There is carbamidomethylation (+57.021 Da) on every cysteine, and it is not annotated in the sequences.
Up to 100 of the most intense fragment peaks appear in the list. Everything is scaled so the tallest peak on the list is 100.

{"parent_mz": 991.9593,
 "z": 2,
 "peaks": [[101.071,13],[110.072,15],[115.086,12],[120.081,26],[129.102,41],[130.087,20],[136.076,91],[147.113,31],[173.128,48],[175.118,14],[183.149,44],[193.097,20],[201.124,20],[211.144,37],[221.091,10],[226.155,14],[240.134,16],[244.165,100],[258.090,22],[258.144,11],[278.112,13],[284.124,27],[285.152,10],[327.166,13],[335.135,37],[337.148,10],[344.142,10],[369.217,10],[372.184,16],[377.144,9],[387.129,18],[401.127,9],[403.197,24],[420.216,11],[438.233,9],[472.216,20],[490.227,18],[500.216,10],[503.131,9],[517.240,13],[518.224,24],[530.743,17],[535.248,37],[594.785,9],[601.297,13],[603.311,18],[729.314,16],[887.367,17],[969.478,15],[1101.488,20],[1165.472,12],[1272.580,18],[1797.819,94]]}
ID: SLGNYIGIYDSAGSM[Oxidation]YQK - 90%
Mods: oxidation on M15; Calculated mass: 1981.9091 Da; Precursor error: -2.6 ppm; Matched intensity: 38%; Bonds covered: 8 of 17; Order not fixed by the main ion series: S1-L2, I6-I8, Y9-A12, G13-M15, Y16-Q17
Marked peaks:
147.113,y1
438.233,y3
729.314,y6
1165.472,y10
201.124,b2
258.144,b3
372.184,b4
535.248,b5
129.102,y1-H2O
130.087,y1-NH3
240.134,b3-H2O
517.240,b5-H2O
518.224,b5-NH3
173.128,a2
285.152,int LGN
335.135,int GNY
101.071,imm. Q
136.076,imm. Y

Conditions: The protein sample was treated with trypsin for digestion. These spectra were measured on Q Exactive. Where isotope peaks gave a fragment's charge, it was converted to its singly charged m/z.